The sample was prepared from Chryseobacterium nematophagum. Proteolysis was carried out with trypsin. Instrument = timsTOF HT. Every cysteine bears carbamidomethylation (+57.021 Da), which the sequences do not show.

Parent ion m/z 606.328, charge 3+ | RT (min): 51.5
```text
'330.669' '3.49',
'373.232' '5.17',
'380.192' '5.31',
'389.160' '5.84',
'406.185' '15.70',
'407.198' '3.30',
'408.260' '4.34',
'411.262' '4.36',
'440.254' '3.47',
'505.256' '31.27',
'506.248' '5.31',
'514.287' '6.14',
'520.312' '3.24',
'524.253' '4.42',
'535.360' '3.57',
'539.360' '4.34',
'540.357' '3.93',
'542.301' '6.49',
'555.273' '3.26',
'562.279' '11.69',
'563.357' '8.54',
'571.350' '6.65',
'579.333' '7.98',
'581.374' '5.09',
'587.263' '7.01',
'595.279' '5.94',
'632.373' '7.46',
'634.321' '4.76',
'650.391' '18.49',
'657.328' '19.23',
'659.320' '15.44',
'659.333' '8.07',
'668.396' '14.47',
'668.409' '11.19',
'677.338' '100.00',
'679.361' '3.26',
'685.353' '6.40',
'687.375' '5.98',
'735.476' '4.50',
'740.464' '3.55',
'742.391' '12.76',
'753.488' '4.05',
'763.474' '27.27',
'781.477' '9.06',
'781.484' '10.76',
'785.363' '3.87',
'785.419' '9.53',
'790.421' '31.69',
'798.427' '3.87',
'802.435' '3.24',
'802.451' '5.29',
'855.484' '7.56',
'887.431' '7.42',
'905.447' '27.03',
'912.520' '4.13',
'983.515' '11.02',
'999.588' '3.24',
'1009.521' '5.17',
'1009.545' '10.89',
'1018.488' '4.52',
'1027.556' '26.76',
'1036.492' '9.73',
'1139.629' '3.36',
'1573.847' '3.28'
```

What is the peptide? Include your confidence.
ELKPISLMDLATVCAR (confidence 0.99)

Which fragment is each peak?
y3 (406.185) | y4 (505.256) | y6 (677.338) | y7 (790.421) | y8 (905.447) | y9 (1036.492) | b5 (581.374) | b6 (668.396) | b7 (781.484) | b8 (912.520) | b9 (1027.556) | b9++ (514.287) | y3-NH3 (389.160) | y6-H2O (659.333) | y8-H2O (887.431) | y9-H2O (1018.488) | b5-H2O (563.357) | b6-H2O (650.391) | b7-H2O (763.474) | b9-H2O (1009.545) | a7 (753.488) | PISL internal (411.262) | PISLM internal (542.301) | PISLMD internal (657.328)

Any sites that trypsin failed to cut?
No missed sites.

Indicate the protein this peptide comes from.
Phosphoribosylformylglycinamidine synthase (D1632_12975, A0A3M7L7D6), residues 257 to 272 (not unique: other genes encoding it, 1).